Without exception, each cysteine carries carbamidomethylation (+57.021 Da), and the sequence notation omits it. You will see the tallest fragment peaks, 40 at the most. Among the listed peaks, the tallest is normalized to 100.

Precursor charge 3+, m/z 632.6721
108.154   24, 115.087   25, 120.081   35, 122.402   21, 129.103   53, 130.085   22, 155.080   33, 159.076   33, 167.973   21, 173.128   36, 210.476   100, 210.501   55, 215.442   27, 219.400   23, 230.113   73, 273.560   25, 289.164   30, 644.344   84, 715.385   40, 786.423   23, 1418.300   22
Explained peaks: y3 289.164; y7 644.344; y8 715.385; y9 786.423; b2 159.076; b3 230.113
Peptide matches:
* TGAIVGGALGGGAGAAAGNALGGR, probability 90%
Elemental formula: C78H134N28O27 | Calculated monoisotopic mass: 1894.9973 Da | Intensity explained: 35% | Protein match: Glycine zipper domain-containing protein (H16_B2026, Q0JZL6) | Location: 75-98 | Protein's organism: Cupriavidus necator | Precursor neutral mass: 1894.994 Da | Order not shown by the fragments: T1-G2, I4-A15, G18-L21, G22-R24

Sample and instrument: Species: Cupriavidus necator H16. Biotinylated promoter DNA on streptavidin magnetic beads pulled down proteins from French-press lysates. Eluates were separated by SDS-PAGE, then in-gel reduced, alkylated and trypsin-digested, and desalted on C18 StageTips. Analysis used a 50 cm C18 nanoLC column on a Q Exactive HF, DDA top10 HCD. Experimental condition: strain: Re2058/pCB113 (derived from H16); material: promoter pull-down eluate from crude protein extract; medium: mineral salts medium with canola oil and urea; treatment: promoter DNA pull-down. The protease here was trypsin. Instrument = Q Exactive HF. Fragment peaks have been charge-reduced to 1+ wherever their charge could be determined.